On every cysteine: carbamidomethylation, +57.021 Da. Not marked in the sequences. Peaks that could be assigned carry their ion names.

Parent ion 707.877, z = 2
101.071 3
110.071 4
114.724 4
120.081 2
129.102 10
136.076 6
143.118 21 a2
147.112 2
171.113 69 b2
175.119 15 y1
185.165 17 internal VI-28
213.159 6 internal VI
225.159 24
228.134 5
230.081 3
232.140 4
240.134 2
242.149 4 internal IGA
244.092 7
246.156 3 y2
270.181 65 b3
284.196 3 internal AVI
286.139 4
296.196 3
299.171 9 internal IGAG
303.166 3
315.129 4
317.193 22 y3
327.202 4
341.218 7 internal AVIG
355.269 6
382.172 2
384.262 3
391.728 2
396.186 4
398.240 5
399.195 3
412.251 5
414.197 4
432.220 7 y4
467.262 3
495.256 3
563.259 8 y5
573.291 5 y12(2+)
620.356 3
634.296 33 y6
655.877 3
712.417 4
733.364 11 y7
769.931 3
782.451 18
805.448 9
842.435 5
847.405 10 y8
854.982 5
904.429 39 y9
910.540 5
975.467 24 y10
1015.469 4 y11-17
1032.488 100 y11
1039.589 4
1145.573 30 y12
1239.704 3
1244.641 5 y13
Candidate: VAVIGAGNVAMDAAR
Chance of being right: 0.99
Calculated mass: 1413.7398 Da
Matched intensity: 72%
Neutral mass: 1413.739 Da
Order not fixed by the main ion series: V1-A2
Probable second peptide in the scan: VADQVADLASIEKPPKVEGR, 3+, precursor 708.05. Ions: y2 232.140, b3 286.139, b4 414.197, y7 782.451, y8 910.540, y9 1039.589, y11 1239.704

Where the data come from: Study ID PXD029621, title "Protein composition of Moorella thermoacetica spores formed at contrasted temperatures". The sample was taken from Moorella thermoacetica ATCC 39073. Sample conditions: strain: ATCC 39073; material: spores; treatment: sporulation at 55 °C; medium: meat liver agar; extract: total spore protein extract. Enzyme used for proteolysis: trypsin. Acquisition details: instrument Exactive Plus, fragmentation HCD.